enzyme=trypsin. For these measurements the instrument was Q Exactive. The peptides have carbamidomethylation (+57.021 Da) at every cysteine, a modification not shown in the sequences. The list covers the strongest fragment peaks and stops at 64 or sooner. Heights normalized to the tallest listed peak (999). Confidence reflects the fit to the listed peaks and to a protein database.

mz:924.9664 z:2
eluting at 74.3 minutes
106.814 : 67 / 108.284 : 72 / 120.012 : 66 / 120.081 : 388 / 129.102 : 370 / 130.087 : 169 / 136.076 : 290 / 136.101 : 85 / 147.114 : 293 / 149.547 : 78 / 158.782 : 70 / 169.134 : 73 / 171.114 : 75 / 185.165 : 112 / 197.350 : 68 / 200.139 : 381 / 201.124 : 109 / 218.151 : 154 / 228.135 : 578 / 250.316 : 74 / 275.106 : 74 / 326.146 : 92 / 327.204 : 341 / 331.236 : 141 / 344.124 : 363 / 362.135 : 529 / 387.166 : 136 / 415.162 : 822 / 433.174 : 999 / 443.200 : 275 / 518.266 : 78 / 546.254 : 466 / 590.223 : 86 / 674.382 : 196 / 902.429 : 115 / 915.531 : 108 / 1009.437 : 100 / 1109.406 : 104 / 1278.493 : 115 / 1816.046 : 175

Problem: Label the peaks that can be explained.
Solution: y1-H2O (129.102); y1-NH3 (130.087); Imm-Y (136.076); y1 (147.114); int LG (171.114); y2-H2O (200.139); y2-NH3 (201.124); y2 (218.151); b2 (275.106); y3 (331.236); b3-H2O (344.124); b3 (362.135); b4-H2O (415.162); b4 (433.174); a5 (518.266); b5 (546.254); y7 (674.382); y9 (915.531)

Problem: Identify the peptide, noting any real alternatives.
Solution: [Gln->pyro-Glu]-QYSALMDAAQLGNTAIAK
Certainty: 99%

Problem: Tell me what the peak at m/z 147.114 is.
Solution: The peak at m/z 147.114 is assigned to y1, which represents the last residue (K), charge 1+.

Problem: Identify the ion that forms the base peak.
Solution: m/z 433.174: b4, the first 4 residues (QYSA), charge 1+.